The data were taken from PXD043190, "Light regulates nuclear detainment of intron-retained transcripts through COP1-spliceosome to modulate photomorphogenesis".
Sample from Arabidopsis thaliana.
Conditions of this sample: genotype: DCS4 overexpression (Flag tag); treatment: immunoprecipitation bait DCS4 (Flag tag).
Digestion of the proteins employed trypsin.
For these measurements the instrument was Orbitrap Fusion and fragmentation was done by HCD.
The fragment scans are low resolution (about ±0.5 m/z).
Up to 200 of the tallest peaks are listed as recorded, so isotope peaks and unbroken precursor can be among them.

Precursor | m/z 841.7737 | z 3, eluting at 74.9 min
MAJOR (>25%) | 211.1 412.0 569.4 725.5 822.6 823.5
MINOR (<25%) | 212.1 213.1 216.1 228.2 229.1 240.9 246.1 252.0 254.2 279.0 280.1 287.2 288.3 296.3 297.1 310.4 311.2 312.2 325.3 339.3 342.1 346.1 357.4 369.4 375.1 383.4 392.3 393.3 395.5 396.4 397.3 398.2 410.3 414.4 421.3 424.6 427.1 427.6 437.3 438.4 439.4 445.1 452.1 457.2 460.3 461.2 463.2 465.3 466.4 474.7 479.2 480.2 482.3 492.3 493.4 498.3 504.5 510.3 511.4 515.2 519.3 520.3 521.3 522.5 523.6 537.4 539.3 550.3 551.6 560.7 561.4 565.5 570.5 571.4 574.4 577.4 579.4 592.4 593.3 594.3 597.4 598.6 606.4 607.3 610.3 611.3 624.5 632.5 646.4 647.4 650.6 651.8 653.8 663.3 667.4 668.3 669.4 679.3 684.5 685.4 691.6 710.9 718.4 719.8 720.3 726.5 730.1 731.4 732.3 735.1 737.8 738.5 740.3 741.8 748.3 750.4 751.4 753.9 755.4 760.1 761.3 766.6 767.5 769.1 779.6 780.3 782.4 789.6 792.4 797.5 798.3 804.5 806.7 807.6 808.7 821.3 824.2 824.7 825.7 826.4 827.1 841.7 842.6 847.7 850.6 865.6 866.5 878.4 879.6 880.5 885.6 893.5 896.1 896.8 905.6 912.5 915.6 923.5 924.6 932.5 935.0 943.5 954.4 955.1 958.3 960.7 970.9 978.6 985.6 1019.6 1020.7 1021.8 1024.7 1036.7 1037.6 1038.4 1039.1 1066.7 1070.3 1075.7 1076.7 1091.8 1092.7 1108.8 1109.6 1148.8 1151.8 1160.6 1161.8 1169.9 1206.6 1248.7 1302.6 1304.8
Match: LNPLVSSLSLYDIANTPGVAADVGH
Confidence: confident
PTMs: none | Molecular formula: C112H179N29O37 | Precursor mass error: -0.9 ppm | Matched intensity: 33% | Backbone bonds with an ion: 14 of 24 | Residues the ladder does not order: L1-N2, S7-L10, Y11-A14, G18-V19, A21-D22, G24-H25
Ions assigned:
  822.6 y9
  412.0 y9 2+
  823.5 y9 isotope
  569.4 y6
  725.5 y8
  228.2 b2
  537.4 b5
  1037.6 y11
  213.1 y2
  1019.6 y11-H2O
  498.3 y5
  923.5 y10
  410.3 y4-NH3 or a4
  312.2 y3
  1038.4 y11 isotope
  438.4 b4
  1020.7 y11-H2O isotope
  325.3 b3
  893.5 b9-H2O
  924.6 y10 isotope
  570.5 y6 isotope
  726.5 y8 isotope
  1024.7 b10
  624.5 b6